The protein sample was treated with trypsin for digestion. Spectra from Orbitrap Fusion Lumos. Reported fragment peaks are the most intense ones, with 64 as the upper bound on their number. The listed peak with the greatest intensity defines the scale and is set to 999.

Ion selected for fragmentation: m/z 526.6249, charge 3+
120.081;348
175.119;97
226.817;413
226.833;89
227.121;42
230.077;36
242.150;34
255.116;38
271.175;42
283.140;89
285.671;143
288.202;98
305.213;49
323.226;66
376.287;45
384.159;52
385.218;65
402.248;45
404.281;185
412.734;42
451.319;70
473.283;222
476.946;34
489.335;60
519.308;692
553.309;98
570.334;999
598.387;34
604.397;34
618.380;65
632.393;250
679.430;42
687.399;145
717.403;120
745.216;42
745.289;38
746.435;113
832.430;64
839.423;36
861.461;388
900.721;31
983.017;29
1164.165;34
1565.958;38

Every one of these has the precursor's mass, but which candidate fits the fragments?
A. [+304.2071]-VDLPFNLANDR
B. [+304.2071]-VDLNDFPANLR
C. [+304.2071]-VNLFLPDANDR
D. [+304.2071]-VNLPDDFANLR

Pick B, [+304.2071]-VDLNDFPANLR. Ion types: b and y; matched: 4 for A, 13 for B, 2 for C and 5 for D.

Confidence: 0.99
Fragment assignments: 175.12 = y1; 288.20 = y2; 402.25 = y3; 473.28 = y4; 570.33 = y5; 285.67 = y5(2+); 717.40 = y6; 832.43 = y7; 404.28 = b1; 519.31 = b2; 632.39 = b3; 746.44 = b4; 861.46 = b5; 271.18 = y2-NH3; 385.22 = y3-NH3; 553.31 = y5-NH3; 376.29 = a1; 604.40 = a3; 230.08 = ND internal; 283.14 = PAN internal; 120.08 = imm. F; 305.21 = cleaved tag